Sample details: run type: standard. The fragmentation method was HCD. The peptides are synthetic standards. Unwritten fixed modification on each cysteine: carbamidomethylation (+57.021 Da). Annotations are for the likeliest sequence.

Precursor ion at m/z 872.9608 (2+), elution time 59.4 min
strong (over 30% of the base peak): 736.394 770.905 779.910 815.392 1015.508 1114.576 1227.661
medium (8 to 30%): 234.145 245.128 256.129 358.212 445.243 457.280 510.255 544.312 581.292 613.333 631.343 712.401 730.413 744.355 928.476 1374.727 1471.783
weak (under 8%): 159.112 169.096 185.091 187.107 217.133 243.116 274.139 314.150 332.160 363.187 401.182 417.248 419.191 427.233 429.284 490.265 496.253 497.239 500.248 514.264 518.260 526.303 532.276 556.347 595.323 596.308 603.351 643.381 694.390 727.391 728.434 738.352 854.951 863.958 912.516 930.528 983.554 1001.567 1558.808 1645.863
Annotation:
234.145 → y2
363.187 → y3
510.255 → y4
581.292 → y5
744.355 → y6
815.392 → y7
928.476 → y8
1015.508 → y9
1114.576 → y10
1227.661 → y11
1374.727 → y12
1471.783 → y13
736.394 → y13²⁺
1558.808 → y14
779.910 → y14²⁺
187.107 → b2
274.139 → b3
518.260 → b5
631.343 → b6
730.413 → b7
930.528 → b9
1001.567 → b10
727.391 → y13-H2O²⁺
770.905 → y14-H2O²⁺
169.096 → b2-H2O
256.129 → b3-H2O
500.248 → b5-H2O
613.333 → b6-H2O
712.401 → b7-H2O
912.516 → b9-H2O
983.554 → b10-H2O
159.112 → a2
490.265 → a5
603.351 → a6
863.958 → prec-H2O²⁺
185.091 → int SP
217.133 → int PF-CO
245.128 → int PF
314.150 → int SPF-H2O
332.160 → int SPF
358.212 → int PFI
419.191 → int SSPF
445.243 → int SPFI
457.280 → int PFIV
544.312 → int PFIVS
Assignment: VSSPFIVSLAYAFESK
How sure: firm, 99%
Modified residues: none
Elemental formula: C83H125N17O24
Intensity explained: 92%
Bonds covered: 13 of 15
Observed mass: 1743.907 Da
Residues the ladder does not order: V1-S2, S15-K16